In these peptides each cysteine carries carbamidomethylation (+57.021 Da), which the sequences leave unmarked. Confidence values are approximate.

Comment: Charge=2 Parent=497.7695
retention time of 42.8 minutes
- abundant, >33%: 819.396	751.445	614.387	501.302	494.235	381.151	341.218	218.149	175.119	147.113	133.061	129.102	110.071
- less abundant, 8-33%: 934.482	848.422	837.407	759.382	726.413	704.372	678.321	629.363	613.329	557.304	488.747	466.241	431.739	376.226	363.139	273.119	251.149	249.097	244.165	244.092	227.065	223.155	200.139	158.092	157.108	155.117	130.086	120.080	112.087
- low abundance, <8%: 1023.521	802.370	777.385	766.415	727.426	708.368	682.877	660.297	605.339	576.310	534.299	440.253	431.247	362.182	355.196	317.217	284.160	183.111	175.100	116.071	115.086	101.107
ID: DQHLPSVAK
Confidence in the match: confident
Chemical formula: C43H71N13O14; Calculated monoisotopic mass: 993.5243 Da; Precursor error: +0.1 ppm; Bond coverage: 7 of 8; Precursor neutral mass: 993.524 Da
Fragment matches: 147.11 [y1]; 218.15 [y2]; 317.22 [y3]; 501.30 [y5]; 614.39 [y6]; 751.45 [y7]; 376.23 [y7^2]; 440.25 [y8^2]; 244.09 [b2]; 381.15 [b3]; 494.24 [b4]; 678.32 [b6]; 777.39 [b7]; 848.42 [b8]; 129.10 [y1-18]; 130.09 [y1-17]; 431.25 [y8-18^2]; 431.74 [y8-17^2]; 227.07 [b2-17]; 363.14 [b3-18]; 759.38 [b7-18]; 466.24 [a4]; 223.16 [internal HL-28]; 251.15 [internal HL]; 284.16 [internal PSV]; 355.20 [internal PSVA]; 101.11 [imm. K]; 110.07 [imm. H]
Apparently also in the isolation window: KATSGLAHLSANPPK/3 at m/z 497.95, with 200.14 [b2]; 244.17 [y2]; 341.22 [y3]; 613.33 [y6]; 629.36 [b7]; 726.41 [y7]; 766.42 [b8]

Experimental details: The sample was digested using trypsin. Tandem mass spectra were obtained on Orbitrap Exploris 480 by means of HCD fragmentation.